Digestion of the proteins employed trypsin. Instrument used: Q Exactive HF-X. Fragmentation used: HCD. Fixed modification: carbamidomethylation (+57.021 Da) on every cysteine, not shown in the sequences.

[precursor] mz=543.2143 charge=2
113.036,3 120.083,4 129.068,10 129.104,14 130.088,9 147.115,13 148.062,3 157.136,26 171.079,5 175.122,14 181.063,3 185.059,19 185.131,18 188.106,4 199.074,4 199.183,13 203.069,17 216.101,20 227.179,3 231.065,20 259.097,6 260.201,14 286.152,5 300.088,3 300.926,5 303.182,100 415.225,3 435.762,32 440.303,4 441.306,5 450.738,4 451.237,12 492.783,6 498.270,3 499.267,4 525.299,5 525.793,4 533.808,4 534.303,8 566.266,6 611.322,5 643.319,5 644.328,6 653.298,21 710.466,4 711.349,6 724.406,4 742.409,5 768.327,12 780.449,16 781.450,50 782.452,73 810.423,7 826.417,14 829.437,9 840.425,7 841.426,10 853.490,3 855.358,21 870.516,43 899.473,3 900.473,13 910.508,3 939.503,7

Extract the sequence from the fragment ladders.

The precursor is at m/z 543.2143, its charge is 2+, and its neutral mass is 1084.414 Da.

y-ion series, C-terminus onward, starting at 19.018 (water plus a proton):
y1 175.122: +156.104 = R
y3 451.237: +276.115 = possibly E + F (order not shown)
y4 566.266: +115.029 = D
y5 653.298: +87.032 = S
y6 768.327: +115.029 = D
y7 855.358: +87.031 = S
How far from the last y ion to MH+? 230.06 = a mass that would fit D + D

So far the sequence reads [230.06 Da]SDSD[276.115 Da]R, with masses in place of the unread parts.

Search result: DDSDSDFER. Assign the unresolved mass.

230.06: DD, 230.054 by calculation
276.115: FE, 276.111 by calculation
Whole peptide: calculated 1084.395 Da, measured 1084.414.

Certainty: 0.99
Fragment annotation: y7 (855.358), y5 (653.298), b2 (231.065), a2 (203.069), y1 (175.122), y3 (451.237), y6 (768.327), y4 (566.266), y2-H2O (286.152), F immonium (120.083), b3-H2O (300.088)